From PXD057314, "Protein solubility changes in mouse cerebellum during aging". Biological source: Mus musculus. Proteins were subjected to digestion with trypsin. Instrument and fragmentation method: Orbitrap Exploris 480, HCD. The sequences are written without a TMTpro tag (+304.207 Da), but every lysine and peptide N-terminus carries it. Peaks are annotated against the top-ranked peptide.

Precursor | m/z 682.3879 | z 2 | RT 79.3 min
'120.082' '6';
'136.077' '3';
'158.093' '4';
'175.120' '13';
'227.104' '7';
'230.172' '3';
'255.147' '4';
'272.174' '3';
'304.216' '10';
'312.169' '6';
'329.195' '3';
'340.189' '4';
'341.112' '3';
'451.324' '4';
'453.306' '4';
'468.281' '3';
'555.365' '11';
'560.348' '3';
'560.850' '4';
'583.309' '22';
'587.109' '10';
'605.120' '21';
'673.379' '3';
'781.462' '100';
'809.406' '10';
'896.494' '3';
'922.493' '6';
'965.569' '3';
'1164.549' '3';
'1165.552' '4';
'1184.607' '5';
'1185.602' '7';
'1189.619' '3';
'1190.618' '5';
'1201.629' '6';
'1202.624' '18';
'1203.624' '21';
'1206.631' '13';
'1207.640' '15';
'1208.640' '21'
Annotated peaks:
175.120 y1
272.174 y2
329.195 y3
555.365 y5
781.462 y7
896.494 y8
468.281 b1
583.309 b2
809.406 b4
922.493 b5
158.093 y1-NH3
255.147 y2-NH3
312.169 y3-NH3
673.379 precursor-H2O^2
227.104 internal-PE
340.189 internal-PEI
136.077 immonium Y
Candidate: YDPEIIGPR [secure]
PTMs: only the fixed ones
Elemental formula: C56[13C]7H99N13[15N]2O18
Monoisotopic mass: 1362.7468 Da
Mass error: +10.6 ppm
Cleavages seen: 7 of 8
Observed mass: 1362.761 Da